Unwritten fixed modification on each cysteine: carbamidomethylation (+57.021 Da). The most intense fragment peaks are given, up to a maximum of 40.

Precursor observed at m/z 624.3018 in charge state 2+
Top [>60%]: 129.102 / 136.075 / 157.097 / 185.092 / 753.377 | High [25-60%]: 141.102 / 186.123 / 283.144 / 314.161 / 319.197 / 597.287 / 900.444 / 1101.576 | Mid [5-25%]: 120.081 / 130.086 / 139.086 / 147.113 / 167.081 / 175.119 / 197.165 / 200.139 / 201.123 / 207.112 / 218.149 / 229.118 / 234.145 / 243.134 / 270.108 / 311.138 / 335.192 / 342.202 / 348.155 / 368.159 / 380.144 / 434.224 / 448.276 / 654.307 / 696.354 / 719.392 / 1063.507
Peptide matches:
* [Acetyl]-AAYFGVYDTAK [0.99]
Formula: C59H82N12O18
Mass error: +1.6 ppm
Explained intensity: 72%
Backbone bonds with an ion: 9 of 10
Precursor neutral mass: 1246.589 Da
Order not fixed by the main ion series: A1-A2
Interpreted peaks: [(147.113, "y1"), (218.149, "y2"), (319.197, "y3"), (434.224, "y4"), (597.287, "y5"), (696.354, "y6"), (753.377, "y7"), (900.444, "y8"), (1063.507, "y9"), (185.092, "b2"), (348.155, "b3"), (129.102, "y1-18"), (130.086, "y1-17"), (200.139, "y2-18"), (201.123, "y2-17"), (167.081, "b2-18"), (157.097, "a2"), (283.144, "internal YF-28"), (311.138, "internal YF"), (368.159, "internal YFG"), (380.144, "internal YDT"), (120.081, "imm F"), (136.075, "imm Y")]

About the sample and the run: Sample species: Homo sapiens. The sample: clinical group: histologically normal; time: adult; material: heart; extract: SDS-PAGE gel protein fractionation; method: gel fractionation, LTQ Orbitrap Elite; fraction: 16. Digestion was done with trypsin. Fragmentation method: HCD.